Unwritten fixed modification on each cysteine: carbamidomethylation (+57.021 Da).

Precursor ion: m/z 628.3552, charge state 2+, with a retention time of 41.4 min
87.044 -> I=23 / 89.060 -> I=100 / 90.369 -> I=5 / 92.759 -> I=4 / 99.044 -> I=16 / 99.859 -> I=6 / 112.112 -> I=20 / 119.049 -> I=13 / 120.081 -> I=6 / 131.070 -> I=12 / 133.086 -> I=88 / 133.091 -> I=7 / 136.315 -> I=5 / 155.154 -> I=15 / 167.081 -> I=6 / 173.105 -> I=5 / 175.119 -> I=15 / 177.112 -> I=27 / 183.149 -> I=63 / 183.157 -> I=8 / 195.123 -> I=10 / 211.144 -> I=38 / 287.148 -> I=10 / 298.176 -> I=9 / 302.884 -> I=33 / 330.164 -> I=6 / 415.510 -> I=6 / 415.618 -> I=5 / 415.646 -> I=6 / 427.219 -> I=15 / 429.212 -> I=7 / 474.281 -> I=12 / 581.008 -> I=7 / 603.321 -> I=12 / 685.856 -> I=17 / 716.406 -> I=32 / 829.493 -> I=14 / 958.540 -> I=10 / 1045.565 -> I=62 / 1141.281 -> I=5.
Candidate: (+26)-LASELLEWIR [80%]
Assignments:
| m/z | ion |
|---|---|
| 183.15 | a2 |
| 1045.57 | y8 |
| 211.14 | b2 |
| 716.41 | y5 |
| 112.11 | a1 |
| 175.12 | y1 |
| 427.22 | b4 |
| 829.49 | y6 |
| 603.32 | y4 |
| 474.28 | y3 |
| 958.54 | y7 |
| 298.18 | b3 |
| 429.21 | int(LEW) |
| 330.16 | int(SEL) |

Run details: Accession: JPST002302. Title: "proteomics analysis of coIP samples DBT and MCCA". Biological source: Mus musculus. Sample conditions: genotype: wild type; treatment: IgG control pull-down. Proteolytic enzyme: trypsin. The instrument was Q Exactive, and the fragmentation method was HCD.